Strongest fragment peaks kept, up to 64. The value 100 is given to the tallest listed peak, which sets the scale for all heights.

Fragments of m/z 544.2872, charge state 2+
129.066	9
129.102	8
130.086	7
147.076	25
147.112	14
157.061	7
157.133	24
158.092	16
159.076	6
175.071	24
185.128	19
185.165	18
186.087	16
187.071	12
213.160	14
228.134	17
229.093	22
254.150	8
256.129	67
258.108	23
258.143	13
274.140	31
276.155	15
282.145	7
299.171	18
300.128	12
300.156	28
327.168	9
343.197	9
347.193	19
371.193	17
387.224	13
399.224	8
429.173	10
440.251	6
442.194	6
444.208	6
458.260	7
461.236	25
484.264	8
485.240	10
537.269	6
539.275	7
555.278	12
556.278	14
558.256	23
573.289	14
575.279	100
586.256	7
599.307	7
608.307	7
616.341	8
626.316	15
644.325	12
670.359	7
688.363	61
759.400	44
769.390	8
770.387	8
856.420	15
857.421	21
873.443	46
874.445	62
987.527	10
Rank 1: QNVEKAAAEK, probability 85%
Calculated mass: 1086.5669 Da; Precursor mass error: -6.5 ppm; Matched intensity: 13%; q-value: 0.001; Species: Saccharomyces cerevisiae
Assignments:
y1-H2O: 129.102
y1-NH3: 130.086
y1: 147.112
y2-H2O: 258.143
y2: 276.155
b5^2+: 300.156
b6-NH3^2+: 327.168
y3: 347.193
b7^2+: 371.193
b5: 599.307
b6: 670.359

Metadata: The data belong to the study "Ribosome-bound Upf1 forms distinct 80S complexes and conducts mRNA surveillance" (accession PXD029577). The sample is from Saccharomyces cerevisiae. Experimental condition: method: Orbitrap Fusion Lumos, C-terminal FLAG tag dataset. Enzyme: trypsin.